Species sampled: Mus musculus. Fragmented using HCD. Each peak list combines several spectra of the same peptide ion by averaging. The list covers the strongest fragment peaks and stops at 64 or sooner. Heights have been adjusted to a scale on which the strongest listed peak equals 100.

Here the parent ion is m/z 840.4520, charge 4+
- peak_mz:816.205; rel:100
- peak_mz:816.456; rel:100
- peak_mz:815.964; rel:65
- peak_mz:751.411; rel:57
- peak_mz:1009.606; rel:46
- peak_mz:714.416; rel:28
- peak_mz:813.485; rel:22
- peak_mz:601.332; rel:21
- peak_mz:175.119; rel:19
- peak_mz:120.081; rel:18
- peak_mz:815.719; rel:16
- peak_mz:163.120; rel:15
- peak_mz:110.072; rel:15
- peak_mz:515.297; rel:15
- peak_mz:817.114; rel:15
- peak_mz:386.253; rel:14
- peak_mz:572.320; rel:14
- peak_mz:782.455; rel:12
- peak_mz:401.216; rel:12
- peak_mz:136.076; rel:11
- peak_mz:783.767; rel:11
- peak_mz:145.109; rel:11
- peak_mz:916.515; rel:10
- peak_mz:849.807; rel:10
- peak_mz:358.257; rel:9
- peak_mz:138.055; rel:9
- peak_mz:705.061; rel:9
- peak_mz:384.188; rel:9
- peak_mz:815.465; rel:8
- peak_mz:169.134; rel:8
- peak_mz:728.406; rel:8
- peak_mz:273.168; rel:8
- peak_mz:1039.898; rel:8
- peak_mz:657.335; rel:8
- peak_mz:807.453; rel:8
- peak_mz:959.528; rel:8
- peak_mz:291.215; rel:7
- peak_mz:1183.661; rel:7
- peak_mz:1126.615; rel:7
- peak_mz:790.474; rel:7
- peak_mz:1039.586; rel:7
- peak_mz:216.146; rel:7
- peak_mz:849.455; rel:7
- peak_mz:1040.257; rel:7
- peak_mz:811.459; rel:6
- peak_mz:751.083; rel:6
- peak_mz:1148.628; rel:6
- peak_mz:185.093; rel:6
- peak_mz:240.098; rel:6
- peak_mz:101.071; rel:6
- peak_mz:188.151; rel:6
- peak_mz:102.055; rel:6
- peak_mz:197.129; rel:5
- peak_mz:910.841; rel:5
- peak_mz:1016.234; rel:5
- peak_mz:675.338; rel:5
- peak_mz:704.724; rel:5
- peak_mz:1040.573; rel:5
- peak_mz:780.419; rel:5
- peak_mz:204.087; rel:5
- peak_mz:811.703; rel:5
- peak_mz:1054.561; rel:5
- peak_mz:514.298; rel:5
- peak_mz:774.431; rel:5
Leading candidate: (itraq4)-AGIEGPLLASEVERDK(itraq4)SAAS(ph)PVVISIPER
Chance of being right: 75%
Lower-ranked matches: (itraq4)-AGIEGPLLASEVERDK(itraq4)S(ph)AASPVVISIPER - 20%; (itraq4)-AGIEGPLLAS(ph)EVERDK(itraq4)SAASPVVISIPER - 5%
These differ only in where the modification sits.
Protein match: Protein SON (Son, Q9QX47)
Protein's organism: Mus musculus
Labelled peaks (first sequence):
ion	m/z
y1 +R	175.119
y3 +PE	401.216
y4 +I	514.298
y5 +S	601.332
y6 +I	714.416
y7 +V	813.485
y9 +PV	1009.606
b1 +(itraq4)-A	216.146
b2 +G	273.168
b3 +I	386.253
b4 +E	515.297
b5 +G	572.320
b7 +PL	782.455
b18³⁺	704.724
b19³⁺ +A	728.406
y3-NH3	384.188
y14-H3PO4²⁺	790.474
b20-H3PO4²⁺	1126.615
a1	188.151
a3	358.257
parent-H3PO4⁴⁺	815.964
Imm-E	102.055
tag ion	145.109
b18³⁺ iso1	705.061
parent-H3PO4⁴⁺ iso1	816.205
parent-H3PO4⁴⁺ iso2	816.456